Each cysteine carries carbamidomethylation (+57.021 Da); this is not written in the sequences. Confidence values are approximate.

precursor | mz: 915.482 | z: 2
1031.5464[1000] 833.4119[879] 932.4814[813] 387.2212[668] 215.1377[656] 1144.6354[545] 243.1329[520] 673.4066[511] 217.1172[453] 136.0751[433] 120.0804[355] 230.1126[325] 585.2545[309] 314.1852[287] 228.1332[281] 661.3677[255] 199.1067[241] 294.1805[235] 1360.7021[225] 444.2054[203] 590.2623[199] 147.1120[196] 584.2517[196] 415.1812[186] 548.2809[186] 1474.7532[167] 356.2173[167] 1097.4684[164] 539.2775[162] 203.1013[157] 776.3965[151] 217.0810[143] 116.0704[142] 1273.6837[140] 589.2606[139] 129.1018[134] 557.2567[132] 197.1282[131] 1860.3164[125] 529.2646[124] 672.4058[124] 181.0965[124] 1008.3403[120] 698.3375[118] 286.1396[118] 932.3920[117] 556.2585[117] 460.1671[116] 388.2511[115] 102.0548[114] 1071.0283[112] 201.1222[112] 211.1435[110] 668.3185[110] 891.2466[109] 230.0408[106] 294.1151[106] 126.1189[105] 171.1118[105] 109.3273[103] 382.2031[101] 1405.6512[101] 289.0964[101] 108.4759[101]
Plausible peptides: {"EILNSEIVVGDLCQIK": 0.90}
Mods: only the fixed ones
Formula: C79H136N20O27S
Calculated mass: 1828.9605 Da
Matched intensity: 49%
Bond coverage: 13 of 15
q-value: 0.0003
Protein match: Calcium-transporting ATPase (LOC116299016, A0A6P8ICL2)
Location: 192-207
Order not shown by the fragments: E1-I2, Q14-I15
Assigned peaks: 147.1120 is y1+, 388.2511 is y3+, 548.2809 is y4+, 661.3677 is y5+, 776.3965 is y6+, 833.4119 is y7+, 932.4814 is y8+, 1031.5464 is y9+, 1144.6354 is y10+, 1273.6837 is y11+, 1360.7021 is y12+, 1474.7532 is y13+, 243.1329 is b2+, 356.2173 is b3+, 129.1018 is y1-H2O+, 539.2775 is b5-H2O+, 668.3185 is b6-H2O+, 102.0548 is a1+, 215.1377 is a2+, 217.0810 is int SE, 228.1332 is int LN, 286.1396 is int GDL, 289.0964 is int CQ, 444.2054 is int LNSE

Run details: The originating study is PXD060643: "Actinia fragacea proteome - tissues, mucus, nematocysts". This sample is of Actinia fragacea origin. The sample: extract: SDT buffer protein extract, trypsin digest. Proteins were digested with trypsin. Spectrometer: Q Exactive HF.